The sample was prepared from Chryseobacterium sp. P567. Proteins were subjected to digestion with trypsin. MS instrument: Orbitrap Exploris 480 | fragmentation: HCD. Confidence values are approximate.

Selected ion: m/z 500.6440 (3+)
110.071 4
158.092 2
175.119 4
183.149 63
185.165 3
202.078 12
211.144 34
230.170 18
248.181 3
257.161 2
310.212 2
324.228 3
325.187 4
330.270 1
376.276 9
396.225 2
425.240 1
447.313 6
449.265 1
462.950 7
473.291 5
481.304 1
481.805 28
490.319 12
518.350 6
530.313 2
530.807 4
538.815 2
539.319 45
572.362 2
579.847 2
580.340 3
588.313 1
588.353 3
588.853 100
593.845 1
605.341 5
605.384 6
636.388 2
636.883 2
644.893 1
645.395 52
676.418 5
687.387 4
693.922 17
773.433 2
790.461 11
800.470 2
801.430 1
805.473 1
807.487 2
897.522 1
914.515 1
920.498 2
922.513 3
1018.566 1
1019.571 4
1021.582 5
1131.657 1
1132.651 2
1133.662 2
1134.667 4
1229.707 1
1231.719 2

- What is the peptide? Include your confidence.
  LPIVDK(+229.16)DNK(+229.16) (99%)

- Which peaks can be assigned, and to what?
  {"183.149": "a2", "211.144": "b2", "230.170": "cleaved tag", "310.212": "internal PIV", "324.228": "b3", "376.276": "y1", "425.240": "internal PIVD", "462.950": "y8(3+)", "473.291": "y2-NH3", "481.805": "y4(2+)", "490.319": "y2", "530.313": "y5-H2O(2+)", "530.807": "y5-NH3(2+)", "539.319": "y5(2+)", "572.362": "internal VDK(+229.16)", "579.847": "y6-H2O(2+)", "580.340": "y6-NH3(2+)", "588.313": "y3-NH3", "588.853": "y6(2+)", "605.341": "y3", "636.388": "y7-H2O(2+)", "636.883": "y7-NH3(2+)", "645.395": "y7(2+)", "687.387": "internal VDK(+229.16)D", "693.922": "y8(2+)", "897.522": "internal PIVDK(+229.16)D"}